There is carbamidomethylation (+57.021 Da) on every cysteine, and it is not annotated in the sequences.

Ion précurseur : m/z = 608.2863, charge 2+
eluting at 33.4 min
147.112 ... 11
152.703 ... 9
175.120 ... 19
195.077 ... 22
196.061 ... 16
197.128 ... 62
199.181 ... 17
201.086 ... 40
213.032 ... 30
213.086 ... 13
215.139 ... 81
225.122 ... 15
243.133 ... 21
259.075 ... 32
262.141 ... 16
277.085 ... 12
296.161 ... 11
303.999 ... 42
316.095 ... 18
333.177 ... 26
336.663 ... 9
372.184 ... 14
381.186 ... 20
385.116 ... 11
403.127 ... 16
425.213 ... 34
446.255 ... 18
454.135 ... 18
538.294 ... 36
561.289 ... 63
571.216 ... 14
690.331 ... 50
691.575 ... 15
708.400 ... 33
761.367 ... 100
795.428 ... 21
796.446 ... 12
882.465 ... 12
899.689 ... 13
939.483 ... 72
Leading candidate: EM[Oxidation]GSSVALYSR (prob. 0.99)
Modifications: oxidation on M2
Elemental formula: C50H82N14O19S
Calculated mass: 1214.5601 Da
Explained intensity: 30%
Bond coverage: 7 of 10
Protein match: Heat shock protein 75 kDa, mitochondrial (trap1, A0A2R8RKV0)
Order taken from the database: E1-M2, V6-A7, Y9-S10
Peak identities:
| m/z | ion |
|---|---|
| 175.12 | y1 |
| 425.21 | y3 |
| 538.29 | y4 |
| 708.40 | y6 |
| 795.43 | y7 |
| 882.47 | y8 |
| 939.48 | y9 |
| 277.09 | b2 |
| 296.16 | y5-H2O 2+ |
| 213.09 | b2-CH4SO |
| 259.08 | b2-H2O |
| 316.10 | b3-H2O |
| 403.13 | b4-H2O |

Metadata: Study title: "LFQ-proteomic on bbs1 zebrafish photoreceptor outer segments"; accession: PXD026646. The sample was obtained from Danio rerio. Sample details: material: photoreceptor outer segments (retina); genotype: bbs1 knockout; time: adult, 5 months; extract: sucrose gradient enriched outer segments. For digestion, trypsin was used. Note that the data were acquired on Q Exactive HF with HCD fragmentation.